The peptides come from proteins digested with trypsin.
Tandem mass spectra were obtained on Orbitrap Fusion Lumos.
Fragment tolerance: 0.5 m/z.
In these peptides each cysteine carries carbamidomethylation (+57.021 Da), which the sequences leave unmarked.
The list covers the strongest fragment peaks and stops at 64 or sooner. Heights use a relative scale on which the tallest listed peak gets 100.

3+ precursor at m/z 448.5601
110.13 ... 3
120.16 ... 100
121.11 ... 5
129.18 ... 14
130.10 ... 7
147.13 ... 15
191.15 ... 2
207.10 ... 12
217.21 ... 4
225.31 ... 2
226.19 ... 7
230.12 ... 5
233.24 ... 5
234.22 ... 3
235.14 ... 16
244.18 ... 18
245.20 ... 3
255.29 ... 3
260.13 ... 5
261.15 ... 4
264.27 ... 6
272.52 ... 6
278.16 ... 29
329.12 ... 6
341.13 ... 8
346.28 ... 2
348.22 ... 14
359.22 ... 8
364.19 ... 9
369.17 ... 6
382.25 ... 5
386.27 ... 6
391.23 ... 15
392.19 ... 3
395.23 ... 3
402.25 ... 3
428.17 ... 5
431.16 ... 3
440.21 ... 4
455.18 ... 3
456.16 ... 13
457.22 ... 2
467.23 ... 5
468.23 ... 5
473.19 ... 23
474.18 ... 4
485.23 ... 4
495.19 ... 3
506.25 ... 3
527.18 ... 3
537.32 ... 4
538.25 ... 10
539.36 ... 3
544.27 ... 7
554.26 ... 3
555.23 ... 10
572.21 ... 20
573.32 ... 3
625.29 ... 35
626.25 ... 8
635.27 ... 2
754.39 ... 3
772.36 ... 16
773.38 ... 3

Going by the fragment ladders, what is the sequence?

For the precursor at m/z 448.5601 in charge state 3+, the neutral mass is 1342.658 Da.

y ladder from the C-terminus, baseline water + proton = 19.018:
y1 147.13: +128.11 = K/Q
y2 278.16: +131.03 = M
y3 391.23: +113.07 = L/I
y4 538.25: +147.02 = F
y5 625.29: +87.04 = S
y6 772.36: +147.07 = F
MH+ exceeds the last y ion by 571.31, corresponding to a stretch that the mass alone does not identify

b series read N-terminus first; origin at a proton (1.007):
b2 244.18: +243.17 = tentatively D + K/Q, or E + N, or G + W, or R + S, order unknown
b3 359.22: +115.04 = D
b4 473.19: +113.97 = N
b5 572.21: +99.02 = V

These singly charged ions give only part of the sequence: <243.17>DNVFSFLM(K/Q). L is written for L/I.

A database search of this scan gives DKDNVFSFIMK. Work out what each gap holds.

DK weighs 243.122, for the gap of 243.17.
Whole peptide: calculated 1342.659 Da, measured 1342.658.

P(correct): 0.99
Peak identities:
ion	m/z
immonium F	120.16
y5+	625.29
y2+	278.16
b4+	473.19
b5+	572.21
b2+	244.18
y6+	772.36
y3+	391.23
y1+	147.13
y1-H2O+	129.18
b4-NH3+	456.16
y4+	538.25
b5-NH3+	555.23
b3+	359.22
b3-H2O+	341.13
y5+ M+1	626.25
y2-H2O+	260.13
b4+ M+1	474.18
y6+ M+1	773.38
b5+ M+1	573.32
b5-H2O+	554.26
y4+ M+1	539.36
b4-H2O+	455.18
y3+ M+1	392.19
b4-NH3+ M+1	457.22